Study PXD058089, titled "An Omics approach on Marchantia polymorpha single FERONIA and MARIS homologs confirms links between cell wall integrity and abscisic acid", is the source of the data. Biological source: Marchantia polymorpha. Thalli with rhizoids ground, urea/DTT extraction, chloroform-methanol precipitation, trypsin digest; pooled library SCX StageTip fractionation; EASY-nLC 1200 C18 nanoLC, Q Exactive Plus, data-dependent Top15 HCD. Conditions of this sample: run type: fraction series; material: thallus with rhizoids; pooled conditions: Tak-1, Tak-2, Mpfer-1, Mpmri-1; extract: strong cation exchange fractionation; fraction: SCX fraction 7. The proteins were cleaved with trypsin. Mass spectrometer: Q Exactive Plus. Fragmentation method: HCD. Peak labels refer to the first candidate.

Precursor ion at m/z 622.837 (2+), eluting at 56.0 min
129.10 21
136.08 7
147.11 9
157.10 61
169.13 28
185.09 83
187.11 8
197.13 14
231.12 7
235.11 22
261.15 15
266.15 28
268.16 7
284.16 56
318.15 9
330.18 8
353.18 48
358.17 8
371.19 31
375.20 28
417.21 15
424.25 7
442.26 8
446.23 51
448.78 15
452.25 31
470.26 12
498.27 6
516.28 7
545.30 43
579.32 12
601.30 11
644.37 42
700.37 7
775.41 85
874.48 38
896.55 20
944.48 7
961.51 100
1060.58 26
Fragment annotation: {"129.10": "y1-18", "147.11": "y1", "157.10": "a2", "169.13": "internal PV-28", "185.09": "b2", "187.11": "internal VS", "197.13": "internal PV", "231.12": "internal VM", "261.15": "y2", "266.15": "b3-18", "284.16": "b3", "318.15": "internal SVM", "330.18": "internal VMV", "353.18": "b4-18", "358.17": "y3-17", "371.19": "b4", "375.20": "y3", "417.21": "internal VSVM", "442.26": "a5", "446.23": "y4", "452.25": "b5-18", "470.26": "b5", "545.30": "y5", "579.32": "y11^2+", "601.30": "b6", "644.37": "y6", "700.37": "b7", "775.41": "y7", "874.48": "y8", "944.48": "y9-17", "961.51": "y9", "1060.58": "y10"}
Suggested sequence: SPVSVMVVANNK - 99%
Modifications: none
Molecular formula: C53H93N15O17S
Monoisotopic mass: 1243.6595 Da
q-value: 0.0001
Protein's organism: Marchantia polymorpha
Observed mass: 1243.659 Da
Order not shown by the fragments: none